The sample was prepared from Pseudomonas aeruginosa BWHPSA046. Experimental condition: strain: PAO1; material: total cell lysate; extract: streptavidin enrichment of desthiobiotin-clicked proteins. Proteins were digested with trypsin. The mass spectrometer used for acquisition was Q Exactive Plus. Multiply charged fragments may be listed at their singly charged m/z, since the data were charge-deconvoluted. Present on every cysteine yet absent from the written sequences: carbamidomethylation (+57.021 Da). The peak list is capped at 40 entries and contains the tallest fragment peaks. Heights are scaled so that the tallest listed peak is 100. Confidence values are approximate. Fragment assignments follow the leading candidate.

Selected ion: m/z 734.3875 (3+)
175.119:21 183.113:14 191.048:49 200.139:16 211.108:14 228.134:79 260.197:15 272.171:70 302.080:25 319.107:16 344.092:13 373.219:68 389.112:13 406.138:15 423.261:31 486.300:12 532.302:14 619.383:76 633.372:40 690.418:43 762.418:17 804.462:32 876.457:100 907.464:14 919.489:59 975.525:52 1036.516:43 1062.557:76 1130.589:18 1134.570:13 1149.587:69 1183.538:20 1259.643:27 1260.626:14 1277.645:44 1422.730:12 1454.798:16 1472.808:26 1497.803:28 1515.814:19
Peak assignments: 200.139 a2, 211.108 b2-NH3, 228.134 b2, 260.197 y2, 423.261 y3, 619.383 y5, 804.462 y7, 919.489 y8, 1130.589 y10-NH3, 1497.803 y14-H2O, 1515.814 y14
Putative IDs:
* INLSEEPLGTGK(carb)DGQPVYLK (0.35)